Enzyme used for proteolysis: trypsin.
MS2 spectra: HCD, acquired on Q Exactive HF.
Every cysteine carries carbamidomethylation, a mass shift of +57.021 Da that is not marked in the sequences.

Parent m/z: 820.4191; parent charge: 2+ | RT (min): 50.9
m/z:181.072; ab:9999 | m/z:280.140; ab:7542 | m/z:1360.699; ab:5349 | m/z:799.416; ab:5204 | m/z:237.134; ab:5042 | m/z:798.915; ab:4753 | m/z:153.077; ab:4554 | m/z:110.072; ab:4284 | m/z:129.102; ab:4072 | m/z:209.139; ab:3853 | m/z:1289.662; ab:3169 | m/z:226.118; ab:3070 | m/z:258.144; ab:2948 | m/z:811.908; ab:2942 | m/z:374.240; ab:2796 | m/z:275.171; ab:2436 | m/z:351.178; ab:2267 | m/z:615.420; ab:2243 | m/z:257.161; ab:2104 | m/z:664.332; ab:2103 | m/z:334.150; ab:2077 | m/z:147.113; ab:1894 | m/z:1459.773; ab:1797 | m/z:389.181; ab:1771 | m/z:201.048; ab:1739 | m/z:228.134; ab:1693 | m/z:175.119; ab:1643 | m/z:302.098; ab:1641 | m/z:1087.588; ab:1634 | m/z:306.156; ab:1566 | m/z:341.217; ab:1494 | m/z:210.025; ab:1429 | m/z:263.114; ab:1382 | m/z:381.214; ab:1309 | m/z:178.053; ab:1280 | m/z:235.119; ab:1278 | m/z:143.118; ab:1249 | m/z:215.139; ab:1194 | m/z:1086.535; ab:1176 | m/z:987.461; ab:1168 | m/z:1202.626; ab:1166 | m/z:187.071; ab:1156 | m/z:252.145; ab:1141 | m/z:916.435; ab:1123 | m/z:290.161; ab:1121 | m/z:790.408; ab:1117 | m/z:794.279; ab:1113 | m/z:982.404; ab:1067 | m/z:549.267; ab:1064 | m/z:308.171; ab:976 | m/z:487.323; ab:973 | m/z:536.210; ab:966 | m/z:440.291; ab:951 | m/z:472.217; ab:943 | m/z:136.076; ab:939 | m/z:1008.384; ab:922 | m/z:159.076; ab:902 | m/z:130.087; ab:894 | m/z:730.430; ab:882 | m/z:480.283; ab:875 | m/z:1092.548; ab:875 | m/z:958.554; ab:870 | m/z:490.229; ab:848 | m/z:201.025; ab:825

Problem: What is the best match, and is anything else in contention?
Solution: (+43.01)-HVASDEEVDKIVQK (confidence 90%)

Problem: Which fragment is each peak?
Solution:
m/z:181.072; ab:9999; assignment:b1 | m/z:280.140; ab:7542; assignment:b2 | m/z:1360.699; ab:5349; assignment:y12 | m/z:799.416; ab:5204; assignment:unassigned | m/z:237.134; ab:5042; assignment:unassigned | m/z:798.915; ab:4753; assignment:unassigned | m/z:153.077; ab:4554; assignment:a1 | m/z:110.072; ab:4284; assignment:immonium H | m/z:129.102; ab:4072; assignment:y1-H2O | m/z:209.139; ab:3853; assignment:unassigned | m/z:1289.662; ab:3169; assignment:y11 | m/z:226.118; ab:3070; assignment:unassigned | m/z:258.144; ab:2948; assignment:y2-NH3 | m/z:811.908; ab:2942; assignment:p-NH3++ | m/z:374.240; ab:2796; assignment:y3 | m/z:275.171; ab:2436; assignment:y2 | m/z:351.178; ab:2267; assignment:b3 | m/z:615.420; ab:2243; assignment:y5 | m/z:257.161; ab:2104; assignment:y2-H2O | m/z:664.332; ab:2103; assignment:unassigned | m/z:334.150; ab:2077; assignment:unassigned | m/z:147.113; ab:1894; assignment:y1 | m/z:1459.773; ab:1797; assignment:y13 | m/z:389.181; ab:1771; assignment:unassigned | m/z:201.048; ab:1739; assignment:unassigned | m/z:228.134; ab:1693; assignment:int. VQ | m/z:175.119; ab:1643; assignment:unassigned | m/z:302.098; ab:1641; assignment:unassigned | m/z:1087.588; ab:1634; assignment:unassigned | m/z:306.156; ab:1566; assignment:unassigned | m/z:341.217; ab:1494; assignment:int. IVQ | m/z:210.025; ab:1429; assignment:unassigned | m/z:263.114; ab:1382; assignment:unassigned | m/z:381.214; ab:1309; assignment:unassigned | m/z:178.053; ab:1280; assignment:unassigned | m/z:235.119; ab:1278; assignment:unassigned | m/z:143.118; ab:1249; assignment:unassigned | m/z:215.139; ab:1194; assignment:unassigned | m/z:1086.535; ab:1176; assignment:unassigned | m/z:987.461; ab:1168; assignment:unassigned | m/z:1202.626; ab:1166; assignment:y10 | m/z:187.071; ab:1156; assignment:unassigned | m/z:252.145; ab:1141; assignment:a2 | m/z:916.435; ab:1123; assignment:unassigned | m/z:290.161; ab:1121; assignment:unassigned | m/z:790.408; ab:1117; assignment:unassigned | m/z:794.279; ab:1113; assignment:unassigned | m/z:982.404; ab:1067; assignment:unassigned | m/z:549.267; ab:1064; assignment:unassigned | m/z:308.171; ab:976; assignment:unassigned | m/z:487.323; ab:973; assignment:y4 | m/z:536.210; ab:966; assignment:unassigned | m/z:440.291; ab:951; assignment:unassigned | m/z:472.217; ab:943; assignment:unassigned | m/z:136.076; ab:939; assignment:unassigned | m/z:1008.384; ab:922; assignment:unassigned | m/z:159.076; ab:902; assignment:int. AS | m/z:130.087; ab:894; assignment:y1-NH3 | m/z:730.430; ab:882; assignment:unassigned | m/z:480.283; ab:875; assignment:unassigned | m/z:1092.548; ab:875; assignment:unassigned | m/z:958.554; ab:870; assignment:y8 | m/z:490.229; ab:848; assignment:unassigned | m/z:201.025; ab:825; assignment:unassigned

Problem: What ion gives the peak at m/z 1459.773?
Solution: m/z 1459.773 is y13: the last 13 residues (VASDEEVDKIVQK), charge 1+.

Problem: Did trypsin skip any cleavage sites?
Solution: Yes: after K10 (1 in all).

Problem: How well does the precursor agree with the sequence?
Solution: +1.4 ppm, based on a calculated m/z of 820.4179.